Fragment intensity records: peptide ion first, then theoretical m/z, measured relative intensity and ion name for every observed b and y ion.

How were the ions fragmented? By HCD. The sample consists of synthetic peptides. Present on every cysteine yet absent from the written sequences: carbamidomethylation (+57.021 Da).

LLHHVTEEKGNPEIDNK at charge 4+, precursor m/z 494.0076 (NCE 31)
[147.113, 26] = y1+
[227.175, 14] = b2+
[251.150, 27] = b4++
[261.156, 100] = y2+
[300.684, 8] = b5++
[351.208, 10] = b6++
[358.185, 45] = y6++
[364.234, 17] = b3+
[376.183, 29] = y3+
[452.574, 13] = b12+++
[480.251, 14] = b8++
[489.267, 58] = y4+
[495.588, 13] = b13+++
[501.293, 22] = b4+
[507.764, 9] = y9++
[537.265, 24] = y14+++
[544.298, 5] = b9++
[571.625, 6] = b15+++
[572.286, 17] = y10++
[572.809, 25] = b10++
[582.952, 91] = y15+++
[600.362, 5] = b5+
[609.639, 5] = b16+++
[618.309, 19] = y5+
[620.646, 52] = y16+++
[629.831, 46] = b11++
[636.807, 11] = y11++
[687.331, 48] = y12++
[715.362, 55] = y6+
[736.865, 27] = y13++
[742.878, 37] = b13++
[799.420, 5] = b14++
[805.394, 57] = y14++
[829.405, 5] = y7+
[886.427, 20] = y8+
[959.495, 10] = b8+

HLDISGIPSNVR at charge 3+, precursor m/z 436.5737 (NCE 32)
[175.119, 10] = y1+
[251.150, 14] = b2+
[274.187, 17] = y2+
[286.661, 38] = y5++
[366.177, 12] = b3+
[388.230, 7] = y3+
[475.262, 31] = y4+
[479.261, 7] = b4+
[566.293, 2] = b5+
[572.315, 100] = y5+
[623.315, 58] = b6+
[736.399, 6] = b7+

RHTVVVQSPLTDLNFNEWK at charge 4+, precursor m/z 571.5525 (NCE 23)
[147.113, 10] = y1+
[247.645, 2] = b4++
[297.180, 12] = b5++
[333.192, 8] = y2+
[335.526, 10] = b9+++
[346.714, 6] = b6++
[373.221, 12] = b10+++
[406.903, 15] = b11+++
[410.743, 21] = b7++
[419.198, 6] = y6++
[445.246, 44] = b12+++
[454.259, 52] = b8++
[475.740, 4] = y7++
[494.283, 12] = b4+
[502.785, 12] = b9++
[559.327, 38] = b10++
[576.278, 21] = y4+
[583.777, 8] = y9++
[593.352, 19] = b5+
[609.851, 6] = b11++
[667.365, 100] = b12++
[688.846, 8] = y11++
[692.420, 10] = b6+
[723.346, 38] = y5+
[723.907, 12] = b13++
[732.362, 6] = y12++
[780.928, 21] = b14++
[837.389, 60] = y6+
[907.511, 12] = b8+
[950.473, 12] = y7+
[976.005, 2] = b17++
[1065.500, 19] = y8+
[1166.548, 15] = y9+